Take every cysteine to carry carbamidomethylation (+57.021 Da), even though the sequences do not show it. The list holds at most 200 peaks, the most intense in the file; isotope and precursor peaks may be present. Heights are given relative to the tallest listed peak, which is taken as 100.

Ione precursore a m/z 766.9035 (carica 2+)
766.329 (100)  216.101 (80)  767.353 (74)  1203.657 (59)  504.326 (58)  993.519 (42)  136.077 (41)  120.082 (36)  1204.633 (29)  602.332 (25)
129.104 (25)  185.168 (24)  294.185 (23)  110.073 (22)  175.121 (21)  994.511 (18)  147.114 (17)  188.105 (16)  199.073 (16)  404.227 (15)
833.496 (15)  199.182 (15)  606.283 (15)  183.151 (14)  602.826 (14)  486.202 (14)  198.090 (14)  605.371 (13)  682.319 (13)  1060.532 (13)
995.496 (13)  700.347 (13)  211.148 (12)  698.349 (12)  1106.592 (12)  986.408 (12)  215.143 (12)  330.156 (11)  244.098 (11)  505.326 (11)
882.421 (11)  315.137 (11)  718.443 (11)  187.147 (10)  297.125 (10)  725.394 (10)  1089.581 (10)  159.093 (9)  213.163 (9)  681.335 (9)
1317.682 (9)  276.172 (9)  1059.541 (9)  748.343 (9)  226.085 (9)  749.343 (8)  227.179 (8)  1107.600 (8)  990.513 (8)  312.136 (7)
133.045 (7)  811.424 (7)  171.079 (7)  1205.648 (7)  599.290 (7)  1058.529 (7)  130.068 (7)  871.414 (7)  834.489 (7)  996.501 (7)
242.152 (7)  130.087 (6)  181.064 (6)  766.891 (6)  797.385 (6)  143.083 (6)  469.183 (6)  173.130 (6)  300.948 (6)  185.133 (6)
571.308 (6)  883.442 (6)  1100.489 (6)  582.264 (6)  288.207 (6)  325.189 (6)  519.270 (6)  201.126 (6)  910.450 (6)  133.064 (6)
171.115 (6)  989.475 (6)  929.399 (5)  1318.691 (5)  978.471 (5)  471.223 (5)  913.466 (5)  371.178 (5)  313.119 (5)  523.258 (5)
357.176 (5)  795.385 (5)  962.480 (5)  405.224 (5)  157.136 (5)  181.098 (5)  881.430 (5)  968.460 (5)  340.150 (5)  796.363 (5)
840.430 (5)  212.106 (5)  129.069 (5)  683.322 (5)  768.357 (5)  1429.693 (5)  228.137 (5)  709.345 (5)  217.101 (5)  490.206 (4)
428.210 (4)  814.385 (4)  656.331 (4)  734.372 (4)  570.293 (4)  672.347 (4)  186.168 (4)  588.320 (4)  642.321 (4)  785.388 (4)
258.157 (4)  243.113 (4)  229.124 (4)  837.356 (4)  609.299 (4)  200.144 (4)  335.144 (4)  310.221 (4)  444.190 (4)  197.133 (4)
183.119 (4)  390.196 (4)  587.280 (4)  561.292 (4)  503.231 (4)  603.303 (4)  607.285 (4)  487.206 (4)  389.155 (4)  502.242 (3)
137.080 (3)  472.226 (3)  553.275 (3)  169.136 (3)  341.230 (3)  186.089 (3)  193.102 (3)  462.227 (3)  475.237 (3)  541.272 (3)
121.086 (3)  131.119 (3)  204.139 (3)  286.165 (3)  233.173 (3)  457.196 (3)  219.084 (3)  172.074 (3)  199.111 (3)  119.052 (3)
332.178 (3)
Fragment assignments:
  147.114 y1 +K
  294.185 y2 +F
  504.326 y4 +PI
  605.371 y5 +T
  833.496 y7 +DL
  993.519 y8 +C
  1106.592 y9 +L
  1203.657 y10 +P
  602.332 y10^2+
  216.101 b2 +NT
  129.104 y1-H2O
  130.087 y1-NH3
  276.172 y2-H2O
  1089.581 y9-NH3
  198.090 b2-H2O
  199.073 b2-NH3
  312.136 b3-H2O
  313.119 b3-NH3
  523.258 b5-NH3
  188.105 a2
  325.189 int NPL
  371.178 int PLC
  389.155 int LCD
  502.242 int LCDL
  599.290 int PLCDL
  120.082 imm. F
  133.045 imm. C(cam)
  121.086 imm. F isotope
  505.326 y4 isotope
  1107.600 y9 isotope
Best match: NTNPLCDLTPIFK (firm)
Calculated mass: 1531.7705 Da | Intensity explained: 32% | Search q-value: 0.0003 | From protein: Nuclear pore complex protein Nup50 (NUP50, Q9UKX7) | Location: 176-188 | Cleavage: one end was not made by the enzyme | Order taken from the database: N1-T2, D7-L8, P10-I11

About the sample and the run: Organism: Homo sapiens. Experimental condition: strain: HK-2; material: cells. Digestion was done with trypsin. The peptide ions were fragmented by HCD; the mass spectrometer was Q Exactive.